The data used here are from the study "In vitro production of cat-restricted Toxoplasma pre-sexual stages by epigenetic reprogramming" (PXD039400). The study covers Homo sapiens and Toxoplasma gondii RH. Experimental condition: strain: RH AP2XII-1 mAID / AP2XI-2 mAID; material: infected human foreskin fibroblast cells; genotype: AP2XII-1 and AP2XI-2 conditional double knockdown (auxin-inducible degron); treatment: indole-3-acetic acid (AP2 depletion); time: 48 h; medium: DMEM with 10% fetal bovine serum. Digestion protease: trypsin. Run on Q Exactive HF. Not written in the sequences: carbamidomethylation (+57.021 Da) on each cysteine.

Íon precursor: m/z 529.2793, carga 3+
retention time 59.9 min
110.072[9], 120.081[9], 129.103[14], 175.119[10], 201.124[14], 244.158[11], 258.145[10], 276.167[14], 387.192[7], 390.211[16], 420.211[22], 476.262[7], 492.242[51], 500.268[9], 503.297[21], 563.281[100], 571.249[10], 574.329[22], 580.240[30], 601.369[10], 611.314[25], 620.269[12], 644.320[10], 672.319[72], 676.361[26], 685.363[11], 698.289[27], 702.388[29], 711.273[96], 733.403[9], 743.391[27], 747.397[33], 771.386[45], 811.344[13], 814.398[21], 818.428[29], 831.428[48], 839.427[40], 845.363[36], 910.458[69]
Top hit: KPGQAEVEALASETR
Est. probability: 99%
Molecular formula: C66H112N20O25
Share of listed intensity explained: 44%
Backbone bonds with an ion: 7 of 14
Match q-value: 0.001
Taxon: Toxoplasma gondii
Neutral mass: 1584.816 Da
Peak assignments:
175.119: y1
276.167: y2
387.192: y3-H2O
420.211: b8(2+)
492.242: y4
563.281: y5
611.314: b6
672.319: y13-NH3(2+)
676.361: y6
747.397: y7
839.427: b8
910.458: b9